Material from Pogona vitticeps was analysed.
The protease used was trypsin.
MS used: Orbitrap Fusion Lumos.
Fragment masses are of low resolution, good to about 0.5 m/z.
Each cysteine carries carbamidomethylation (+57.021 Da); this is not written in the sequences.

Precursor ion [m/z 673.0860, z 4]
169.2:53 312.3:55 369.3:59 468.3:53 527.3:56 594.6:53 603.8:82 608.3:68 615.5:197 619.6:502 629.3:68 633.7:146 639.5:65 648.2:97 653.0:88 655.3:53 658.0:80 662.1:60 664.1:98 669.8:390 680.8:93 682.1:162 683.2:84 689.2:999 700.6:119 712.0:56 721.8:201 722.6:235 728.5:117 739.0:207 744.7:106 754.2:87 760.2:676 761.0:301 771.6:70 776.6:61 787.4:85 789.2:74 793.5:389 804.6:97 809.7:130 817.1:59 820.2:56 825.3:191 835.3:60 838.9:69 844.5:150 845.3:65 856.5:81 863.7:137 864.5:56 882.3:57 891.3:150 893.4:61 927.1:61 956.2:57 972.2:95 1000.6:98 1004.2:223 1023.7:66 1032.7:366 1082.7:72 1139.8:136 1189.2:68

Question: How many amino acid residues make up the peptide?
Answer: Residues: 24.

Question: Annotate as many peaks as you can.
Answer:
y5	615.5
y6	728.5
y7	856.5
y11^2	680.8
y13^2	809.7
y14^2	891.3
y14^3	594.6
y16^2	1004.2
y16^3	669.8
y17^2	1032.7
y19^2	1139.8
y19^3	760.2
y20^2	1189.2
y20^3	793.5
y23^3	863.7
b14^2	722.6
y17-H2O^2	1023.7
b7-H2O	608.3

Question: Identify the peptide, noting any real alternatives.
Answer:
* TGGPVDVGPEYEKNM(ox)NEQIAKLQR: secure